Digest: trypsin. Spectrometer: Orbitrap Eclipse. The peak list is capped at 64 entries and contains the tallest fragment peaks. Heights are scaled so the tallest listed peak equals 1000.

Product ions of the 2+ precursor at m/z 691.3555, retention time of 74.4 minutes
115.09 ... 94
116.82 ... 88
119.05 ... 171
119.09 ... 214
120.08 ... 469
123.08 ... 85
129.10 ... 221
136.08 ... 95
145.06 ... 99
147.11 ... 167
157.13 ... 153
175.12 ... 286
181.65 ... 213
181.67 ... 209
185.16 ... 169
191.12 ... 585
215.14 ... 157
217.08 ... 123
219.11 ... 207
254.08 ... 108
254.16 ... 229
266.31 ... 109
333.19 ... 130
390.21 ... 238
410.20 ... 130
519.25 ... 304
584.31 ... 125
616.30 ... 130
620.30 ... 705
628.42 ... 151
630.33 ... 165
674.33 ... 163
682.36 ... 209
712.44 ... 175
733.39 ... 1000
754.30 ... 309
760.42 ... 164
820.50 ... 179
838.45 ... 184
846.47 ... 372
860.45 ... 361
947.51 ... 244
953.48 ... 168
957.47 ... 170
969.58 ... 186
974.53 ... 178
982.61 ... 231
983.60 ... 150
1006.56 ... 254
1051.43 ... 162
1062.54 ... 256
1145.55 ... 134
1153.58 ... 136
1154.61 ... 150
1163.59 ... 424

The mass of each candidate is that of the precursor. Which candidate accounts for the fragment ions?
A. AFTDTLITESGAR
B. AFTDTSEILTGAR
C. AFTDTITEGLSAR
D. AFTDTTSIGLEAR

Answer: A

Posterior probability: 90%
Peak assignments: 120.08 [Imm-F], 145.06 [internal SG], 175.12 [y1], 191.12 [a2], 215.14 [internal TL], 217.08 [internal TD], 219.11 [b2], 390.21 [y4], 519.25 [y5], 620.30 [y6], 733.39 [y7], 846.47 [y8], 947.51 [y9], 1062.54 [y10], 1163.59 [y11]